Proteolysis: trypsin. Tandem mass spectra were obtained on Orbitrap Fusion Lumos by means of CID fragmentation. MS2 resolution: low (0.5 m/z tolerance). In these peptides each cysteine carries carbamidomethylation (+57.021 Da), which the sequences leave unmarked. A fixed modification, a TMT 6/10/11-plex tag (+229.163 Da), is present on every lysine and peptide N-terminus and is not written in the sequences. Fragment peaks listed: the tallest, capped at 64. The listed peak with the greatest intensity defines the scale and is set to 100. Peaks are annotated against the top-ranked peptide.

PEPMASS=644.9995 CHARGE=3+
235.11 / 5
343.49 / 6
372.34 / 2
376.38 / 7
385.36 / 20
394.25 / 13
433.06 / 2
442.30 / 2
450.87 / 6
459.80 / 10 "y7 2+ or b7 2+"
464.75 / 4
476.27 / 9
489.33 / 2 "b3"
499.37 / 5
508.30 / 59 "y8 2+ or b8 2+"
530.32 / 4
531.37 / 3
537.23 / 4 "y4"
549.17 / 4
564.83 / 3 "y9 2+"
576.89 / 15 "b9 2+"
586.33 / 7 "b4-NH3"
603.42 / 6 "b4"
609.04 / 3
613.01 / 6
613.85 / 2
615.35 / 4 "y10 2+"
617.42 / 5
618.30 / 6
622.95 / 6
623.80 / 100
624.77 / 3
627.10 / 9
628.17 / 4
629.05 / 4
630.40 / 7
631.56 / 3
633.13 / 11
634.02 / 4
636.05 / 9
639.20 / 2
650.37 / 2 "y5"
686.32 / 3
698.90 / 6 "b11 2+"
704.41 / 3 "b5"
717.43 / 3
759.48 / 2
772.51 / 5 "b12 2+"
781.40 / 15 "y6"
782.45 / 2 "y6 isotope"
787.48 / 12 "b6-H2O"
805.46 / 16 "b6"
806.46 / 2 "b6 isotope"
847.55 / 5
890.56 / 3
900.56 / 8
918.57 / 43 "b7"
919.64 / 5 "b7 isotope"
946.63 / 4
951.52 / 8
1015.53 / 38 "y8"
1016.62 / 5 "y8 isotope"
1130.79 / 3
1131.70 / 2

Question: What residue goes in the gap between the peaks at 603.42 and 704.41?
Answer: The difference is 100.99, which corresponds to threonine (T), residue mass 101.05.

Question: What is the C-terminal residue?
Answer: Arginine, R.

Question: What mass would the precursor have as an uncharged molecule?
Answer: 1931.977 Da, calculated as (m/z − 1.00728) × 3.

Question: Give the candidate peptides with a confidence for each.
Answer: SATNTTLPHMLM[+15.9949]SQR
Chance of being right: 0.98
Runners-up: -

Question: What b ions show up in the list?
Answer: b3, b4, b5, b6, b7, b9, b11 and b12.

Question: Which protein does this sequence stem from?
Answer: Transcriptional repressor p66-beta (GATAD2B, Q8WXI9), residues 250 to 264.

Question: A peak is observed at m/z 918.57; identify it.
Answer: For m/z 918.57, the assignment is b7: the first 7 residues (SATNTTL), charge 1+.

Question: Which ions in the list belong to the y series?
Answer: y4, y5, y6, y8, y9 and y10.